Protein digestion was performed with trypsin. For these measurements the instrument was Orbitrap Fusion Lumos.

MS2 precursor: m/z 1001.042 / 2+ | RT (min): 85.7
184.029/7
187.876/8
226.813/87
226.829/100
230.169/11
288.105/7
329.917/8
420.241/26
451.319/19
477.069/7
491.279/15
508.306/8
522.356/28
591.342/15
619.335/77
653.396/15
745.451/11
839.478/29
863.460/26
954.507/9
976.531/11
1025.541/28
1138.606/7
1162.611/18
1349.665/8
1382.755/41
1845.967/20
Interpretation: (+304.21)-DAQPFIADWMAK(+304.21)
How sure: 0.99
PTMs: a TMTpro tag on the N-terminus and a TMTpro tag on K12
Measured neutral mass: 2000.069 Da
Order not fixed by the main ion series: P4-F5
Labelled peaks: 451.319 is y1 | 522.356 is y2 | 653.396 is y3 | 839.478 is y4 | 954.507 is y5 | 1025.541 is y6 | 1382.755 is y9 | 420.241 is b1 | 491.279 is b2 | 619.335 is b3 | 863.460 is b5 | 976.531 is b6 | 1162.611 is b8 | 591.342 is a3